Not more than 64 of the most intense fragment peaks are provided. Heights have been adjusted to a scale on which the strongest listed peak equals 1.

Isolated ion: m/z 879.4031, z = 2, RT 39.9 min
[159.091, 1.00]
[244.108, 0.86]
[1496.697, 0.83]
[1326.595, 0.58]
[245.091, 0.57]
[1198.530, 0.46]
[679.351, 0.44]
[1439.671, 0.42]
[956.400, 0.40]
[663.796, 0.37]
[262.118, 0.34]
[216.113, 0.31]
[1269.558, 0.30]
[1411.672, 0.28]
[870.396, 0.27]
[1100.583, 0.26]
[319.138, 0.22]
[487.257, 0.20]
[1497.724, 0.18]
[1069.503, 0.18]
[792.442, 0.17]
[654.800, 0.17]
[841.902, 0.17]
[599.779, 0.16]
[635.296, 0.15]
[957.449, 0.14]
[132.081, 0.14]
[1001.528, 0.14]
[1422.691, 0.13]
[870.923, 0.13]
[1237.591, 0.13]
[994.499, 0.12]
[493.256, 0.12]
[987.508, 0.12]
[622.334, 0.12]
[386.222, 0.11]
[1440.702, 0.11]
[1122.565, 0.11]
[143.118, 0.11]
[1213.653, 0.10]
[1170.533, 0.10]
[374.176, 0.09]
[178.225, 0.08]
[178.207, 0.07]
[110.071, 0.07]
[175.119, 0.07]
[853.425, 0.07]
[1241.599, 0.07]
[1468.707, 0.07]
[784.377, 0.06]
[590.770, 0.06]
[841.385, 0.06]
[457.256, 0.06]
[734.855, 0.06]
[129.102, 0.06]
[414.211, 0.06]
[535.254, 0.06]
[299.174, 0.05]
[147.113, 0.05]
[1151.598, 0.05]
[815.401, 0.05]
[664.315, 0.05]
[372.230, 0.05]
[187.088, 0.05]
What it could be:
* DTEGPRQGDLEAGLGWG 0.90
PTMs: none
Molecular formula: C74H112N22O28
Theoretical neutral mass: 1756.8016 Da
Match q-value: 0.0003
Precursor neutral mass: 1756.792 Da
Cleavage: one end was not made by the enzyme
Peak identities:
[159.091, 1.00] immonium W
[244.108, 0.86] y2-H2O
[1496.697, 0.83] b15
[1326.595, 0.58] b13
[245.091, 0.57] n/a
[1198.530, 0.46] b11
[679.351, 0.44] n/a
[1439.671, 0.42] b14
[956.400, 0.40] b9
[663.796, 0.37] b13++
[262.118, 0.34] y2
[216.113, 0.31] n/a
[1269.558, 0.30] b12
[1411.672, 0.28] a14
[870.396, 0.27] precursor-H2O++
[1100.583, 0.26] n/a
[319.138, 0.22] y3
[487.257, 0.20] n/a
[1497.724, 0.18] b15 isotope
[1069.503, 0.18] b10
[792.442, 0.17] n/a
[654.800, 0.17] b13-H2O++
[841.902, 0.17] b16++
[599.779, 0.16] b11++
[635.296, 0.15] b12++
[957.449, 0.14] n/a
[132.081, 0.14] n/a
[1001.528, 0.14] n/a
[1422.691, 0.13] b14-NH3
[870.923, 0.13] precursor-NH3++
[1237.591, 0.13] n/a
[994.499, 0.12] n/a
[493.256, 0.12] n/a
[987.508, 0.12] n/a
[622.334, 0.12] n/a
[386.222, 0.11] n/a
[1440.702, 0.11] n/a
[1122.565, 0.11] n/a
[143.118, 0.11] n/a
[1213.653, 0.10] n/a
[1170.533, 0.10] a11
[374.176, 0.09] n/a
[178.225, 0.08] n/a
[178.207, 0.07] n/a
[110.071, 0.07] n/a
[175.119, 0.07] n/a
[853.425, 0.07] n/a
[1241.599, 0.07] y12-NH3
[1468.707, 0.07] a15
[784.377, 0.06] b7
[590.770, 0.06] b11-H2O++
[841.385, 0.06] b8
[457.256, 0.06] n/a
[734.855, 0.06] n/a
[129.102, 0.06] n/a
[414.211, 0.06] y4-H2O
[535.254, 0.06] b10++
[299.174, 0.05] int(AGLG)
[147.113, 0.05] n/a
[1151.598, 0.05] n/a
[815.401, 0.05] n/a
[664.315, 0.05] n/a
[372.230, 0.05] n/a
[187.088, 0.05] n/a

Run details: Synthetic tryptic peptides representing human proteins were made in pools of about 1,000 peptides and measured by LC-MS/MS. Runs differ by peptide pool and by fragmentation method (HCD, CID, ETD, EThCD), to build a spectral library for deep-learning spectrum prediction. Sample conditions: run type: standard; material: synthetic tryptic peptide pool. The mass spectrometer used was Orbitrap Fusion ETD, with HCD as the fragmentation method. The peptides are synthetic standards.